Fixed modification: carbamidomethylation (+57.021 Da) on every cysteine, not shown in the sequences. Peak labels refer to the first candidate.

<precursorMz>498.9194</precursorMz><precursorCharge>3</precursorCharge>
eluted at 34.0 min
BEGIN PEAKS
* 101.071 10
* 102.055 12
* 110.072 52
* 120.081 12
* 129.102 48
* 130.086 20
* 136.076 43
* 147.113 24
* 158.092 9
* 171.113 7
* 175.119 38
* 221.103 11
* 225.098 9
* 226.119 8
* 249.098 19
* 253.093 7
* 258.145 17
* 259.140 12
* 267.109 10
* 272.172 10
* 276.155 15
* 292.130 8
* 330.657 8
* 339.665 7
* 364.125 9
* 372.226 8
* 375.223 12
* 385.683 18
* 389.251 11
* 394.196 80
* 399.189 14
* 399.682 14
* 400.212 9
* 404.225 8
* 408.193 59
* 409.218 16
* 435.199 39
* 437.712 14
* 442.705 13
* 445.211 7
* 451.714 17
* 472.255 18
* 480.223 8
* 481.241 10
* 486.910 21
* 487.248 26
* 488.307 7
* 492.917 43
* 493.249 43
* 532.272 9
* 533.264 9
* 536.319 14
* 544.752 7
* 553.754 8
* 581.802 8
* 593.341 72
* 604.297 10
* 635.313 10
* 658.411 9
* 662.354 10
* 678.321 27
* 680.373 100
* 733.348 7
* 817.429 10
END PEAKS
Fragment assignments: 175.119 (y1+ +R) | 389.251 (y3+ +LT) | 536.319 (y4+ +F) | 593.341 (y5+ +G) | 680.373 (y6+ +S) | 817.429 (y7+ +H) | 409.218 (y7++) | 435.199 (b3+ +RYD) | 678.321 (b5+ +KD) | 339.665 (b5++) | 408.193 (b6++ +H) | 451.714 (b7++ +S) | 480.223 (b8++ +G) | 553.754 (b9++ +F) | 158.092 (y1-NH3+) | 259.140 (y2-NH3+) | 372.226 (y3-NH3+) | 400.212 (y7-H2O++) | 330.657 (b5-H2O++) | 399.189 (b6-H2O++) | 399.682 (b6-NH3++) | 442.705 (b7-H2O++) | 544.752 (b9-H2O++) | 492.917 (prec-H2O+++) | 493.249 (prec-NH3+++) | 225.098 (int. HS) | 253.093 (int. DH) | 292.130 (int. SGF) | 110.072 (Imm-H) | 120.081 (Imm-F) | 136.076 (Imm-Y)
Assignment: RYDKDHSGFLTR
Confidence in the match: 0.99
Modifications: none
Molecular formula: C65H99N21O20
Theoretical neutral mass: 1493.7375 Da
Matched intensity: 59%
Bond coverage: 7 of 11
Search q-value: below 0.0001
Stretches of unproven order: R1-D3, K4-D5, L10-T11

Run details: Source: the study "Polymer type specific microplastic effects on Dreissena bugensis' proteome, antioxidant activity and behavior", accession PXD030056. Sample from Dreissena rostriformis bugensis. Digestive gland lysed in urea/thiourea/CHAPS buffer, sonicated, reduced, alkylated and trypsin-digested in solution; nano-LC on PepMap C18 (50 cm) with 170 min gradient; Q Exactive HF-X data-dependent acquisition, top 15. The proteins had been digested by trypsin. Instrument: Q Exactive HF-X.